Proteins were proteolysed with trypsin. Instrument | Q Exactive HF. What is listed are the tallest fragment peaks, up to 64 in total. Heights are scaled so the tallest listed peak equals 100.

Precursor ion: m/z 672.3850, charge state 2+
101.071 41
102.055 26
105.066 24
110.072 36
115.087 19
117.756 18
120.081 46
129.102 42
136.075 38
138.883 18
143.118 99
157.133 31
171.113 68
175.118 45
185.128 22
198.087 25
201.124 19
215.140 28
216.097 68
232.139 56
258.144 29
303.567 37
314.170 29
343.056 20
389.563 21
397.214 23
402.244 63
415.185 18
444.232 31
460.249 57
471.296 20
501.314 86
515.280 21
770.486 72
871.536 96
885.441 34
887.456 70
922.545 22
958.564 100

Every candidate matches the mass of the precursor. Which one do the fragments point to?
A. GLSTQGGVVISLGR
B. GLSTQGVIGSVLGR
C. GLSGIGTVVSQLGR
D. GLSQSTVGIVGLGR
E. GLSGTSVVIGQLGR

Result: D, GLSQSTVGIVGLGR.

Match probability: 99%
Fragment ions:
- imm(Q), 101.071
- a(2), 143.118
- b(2), 171.113
- y(1), 175.118
- int(SQ-H2O), 198.087
- int(LS), 201.124
- int(SQ), 216.097
- y(2), 232.139
- b(3), 258.144
- y(4), 402.244
- y(5), 501.314
- y(8), 770.486
- y(9), 871.536
- y(10), 958.564